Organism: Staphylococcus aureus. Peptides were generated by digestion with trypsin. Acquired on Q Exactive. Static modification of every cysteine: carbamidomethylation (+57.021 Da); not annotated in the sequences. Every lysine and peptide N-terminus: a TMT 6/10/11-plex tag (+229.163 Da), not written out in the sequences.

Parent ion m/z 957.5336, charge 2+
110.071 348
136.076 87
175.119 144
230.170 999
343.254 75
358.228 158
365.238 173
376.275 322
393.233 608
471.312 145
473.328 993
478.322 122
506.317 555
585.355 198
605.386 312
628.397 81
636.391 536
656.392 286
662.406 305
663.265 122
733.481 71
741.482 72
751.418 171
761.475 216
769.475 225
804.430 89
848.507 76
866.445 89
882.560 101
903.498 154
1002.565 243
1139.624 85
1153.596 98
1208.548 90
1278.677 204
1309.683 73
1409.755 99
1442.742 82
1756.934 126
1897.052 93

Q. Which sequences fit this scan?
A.
1. YIVGVSTVDDYPK - firm, 99%

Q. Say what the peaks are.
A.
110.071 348 n/a
136.076 87 Y immonium
175.119 144 n/a
230.170 999 intact tag
343.254 75 n/a
358.228 158 n/a
365.238 173 a1+
376.275 322 y1+
393.233 608 b1+
471.312 145 n/a
473.328 993 y2+
478.322 122 a2+
506.317 555 b2+
585.355 198 n/a
605.386 312 b3+
628.397 81 n/a
636.391 536 y3+
656.392 286 n/a
662.406 305 b4+
663.265 122 n/a
733.481 71 a5+
741.482 72 n/a
751.418 171 y4+
761.475 216 b5+
769.475 225 n/a
804.430 89 n/a
848.507 76 b6+
866.445 89 y5+
882.560 101 n/a
903.498 154 n/a
1002.565 243 n/a
1139.624 85 n/a
1153.596 98 y8+
1208.548 90 n/a
1278.677 204 b10+
1309.683 73 y10+
1409.755 99 n/a
1442.742 82 n/a
1756.934 126 n/a
1897.052 93 n/a